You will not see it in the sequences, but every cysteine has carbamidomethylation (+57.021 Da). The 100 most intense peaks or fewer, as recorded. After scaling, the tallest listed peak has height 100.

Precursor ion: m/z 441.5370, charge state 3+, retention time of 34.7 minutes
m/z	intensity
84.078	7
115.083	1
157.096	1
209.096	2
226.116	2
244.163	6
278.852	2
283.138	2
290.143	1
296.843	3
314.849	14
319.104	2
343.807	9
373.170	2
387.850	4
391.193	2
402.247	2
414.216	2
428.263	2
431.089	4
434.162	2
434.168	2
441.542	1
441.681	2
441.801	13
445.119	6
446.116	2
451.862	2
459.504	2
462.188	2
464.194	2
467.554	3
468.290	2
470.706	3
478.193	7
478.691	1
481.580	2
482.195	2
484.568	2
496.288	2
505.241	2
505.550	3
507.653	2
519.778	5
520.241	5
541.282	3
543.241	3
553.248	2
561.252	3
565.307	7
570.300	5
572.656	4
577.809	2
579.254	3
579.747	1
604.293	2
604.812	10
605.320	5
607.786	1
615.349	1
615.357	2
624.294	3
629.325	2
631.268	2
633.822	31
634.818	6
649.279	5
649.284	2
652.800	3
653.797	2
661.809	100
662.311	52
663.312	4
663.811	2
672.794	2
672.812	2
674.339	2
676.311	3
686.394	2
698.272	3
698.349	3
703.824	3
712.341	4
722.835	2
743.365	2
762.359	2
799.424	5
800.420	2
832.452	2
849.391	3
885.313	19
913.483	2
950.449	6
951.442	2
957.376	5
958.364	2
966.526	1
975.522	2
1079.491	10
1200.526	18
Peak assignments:
226.116 → b2-H2O
290.143 → y2
373.170 → b3
391.193 → y3
441.542 → prec+++
520.241 → y4
543.241 → b5-H2O
561.252 → b5
604.293 → y10++
631.268 → y5-H2O
649.279 → y5
661.809 → prec++
662.311 → prec++ 13C
674.339 → b6
762.359 → y6
849.391 → y7
950.449 → y8
1079.491 → y9
Shortlist:
* DKETSIEETDR: very likely, 90%
Error: -8.0 ppm
Explained intensity: 39%
Bond coverage: 9 of 10
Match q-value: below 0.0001
Source protein: Glyceraldehyde-3-phosphate dehydrogenase (gap, A0A1N5SRL4)
Protein's organism: Cuniculiplasma divulgatum
Neutral mass: 1321.589 Da
Residues the ladder does not order: D10-R11

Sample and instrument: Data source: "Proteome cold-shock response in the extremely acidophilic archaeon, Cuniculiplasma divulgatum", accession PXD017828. Material from Cuniculiplasma divulgatum was analysed. Conditions of this sample: strain: S5 (JCM 30642T); material: cells; medium: modified DSMZ medium 88. The digesting enzyme was trypsin.